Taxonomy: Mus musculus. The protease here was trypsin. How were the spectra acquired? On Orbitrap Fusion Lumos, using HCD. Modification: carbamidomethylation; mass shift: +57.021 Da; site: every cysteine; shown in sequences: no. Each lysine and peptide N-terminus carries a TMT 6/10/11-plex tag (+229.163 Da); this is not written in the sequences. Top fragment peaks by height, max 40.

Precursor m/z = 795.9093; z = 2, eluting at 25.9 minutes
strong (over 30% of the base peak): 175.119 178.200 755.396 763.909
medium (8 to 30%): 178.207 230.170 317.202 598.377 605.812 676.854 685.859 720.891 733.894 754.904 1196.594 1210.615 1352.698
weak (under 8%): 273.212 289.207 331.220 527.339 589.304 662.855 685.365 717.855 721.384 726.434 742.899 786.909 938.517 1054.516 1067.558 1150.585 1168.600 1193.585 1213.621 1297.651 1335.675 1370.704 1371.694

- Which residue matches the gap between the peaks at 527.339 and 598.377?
  That is a gap of 71.038, so it matches alanine (A) (residue mass 71.037).

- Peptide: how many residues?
  The peptide is 11 residues long.

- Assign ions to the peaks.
  y(1) +R: 175.119
y(2) +R: 331.220
y(4) +EE: 589.304
b(1) +S: 317.202
b(3) +PL: 527.339
b(4) +A: 598.377
b(5) +Q: 726.434
y(10)-CH4SO: 1210.615
b(7)-CH4SO: 938.517
b(8)-CH4SO: 1067.558
b(9)-CH4SO: 1196.594
b(10)-CH4SO: 1352.698
a(1): 289.207
precursor-CH4SO 2+: 763.909
precursor-H2O 2+: 786.909
cleaved tag: 230.170

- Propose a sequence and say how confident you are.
  SPLAQM[Oxidation]EEERR
Reliability: 99%

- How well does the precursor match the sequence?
  Using the theoretical m/z of 795.9090, one obtains an error of +0.4 ppm.

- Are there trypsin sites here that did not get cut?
  1 skipped, after R10.